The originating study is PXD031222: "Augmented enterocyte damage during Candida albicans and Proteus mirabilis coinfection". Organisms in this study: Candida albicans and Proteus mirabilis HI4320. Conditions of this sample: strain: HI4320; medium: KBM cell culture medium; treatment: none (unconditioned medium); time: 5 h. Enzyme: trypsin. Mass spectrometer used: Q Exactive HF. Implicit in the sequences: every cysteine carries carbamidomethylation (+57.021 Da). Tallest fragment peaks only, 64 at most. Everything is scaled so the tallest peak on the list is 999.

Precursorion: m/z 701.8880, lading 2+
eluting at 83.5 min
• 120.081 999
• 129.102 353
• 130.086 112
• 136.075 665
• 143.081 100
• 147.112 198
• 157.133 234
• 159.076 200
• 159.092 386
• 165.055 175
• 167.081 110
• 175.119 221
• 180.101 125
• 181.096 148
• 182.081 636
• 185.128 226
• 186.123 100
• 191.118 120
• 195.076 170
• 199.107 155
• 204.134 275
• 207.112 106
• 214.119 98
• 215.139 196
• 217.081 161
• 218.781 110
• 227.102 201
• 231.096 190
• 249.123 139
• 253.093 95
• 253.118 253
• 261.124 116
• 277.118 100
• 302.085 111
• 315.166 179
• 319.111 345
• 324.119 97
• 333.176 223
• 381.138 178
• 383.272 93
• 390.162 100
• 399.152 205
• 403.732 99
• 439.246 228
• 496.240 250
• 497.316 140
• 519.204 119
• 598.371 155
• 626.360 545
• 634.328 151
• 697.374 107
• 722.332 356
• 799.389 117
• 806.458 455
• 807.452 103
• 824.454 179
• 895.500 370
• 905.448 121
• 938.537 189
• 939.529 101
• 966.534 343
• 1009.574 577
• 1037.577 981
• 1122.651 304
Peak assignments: y1 at 182.081; y2 at 253.118; b3 at 383.272; b4 at 497.316; b5 at 626.360; b7 at 824.454; b8 at 895.500; b9 at 966.534; b10 at 1037.577; b7-H2O at 806.458; b7-H2O²⁺ at 403.732; b8-H2O²⁺ at 439.246; a9 at 938.537; a10 at 1009.574; int. AAA at 214.119; int. TAAA at 315.166; imm(Y) at 136.075
Rank 1: RIINEPTAAALAY, 80%; alternatively RLLNEPTAAAIAY, 15%
The I/L forms fit the peaks equally well.
Measured neutral mass: 1401.761 Da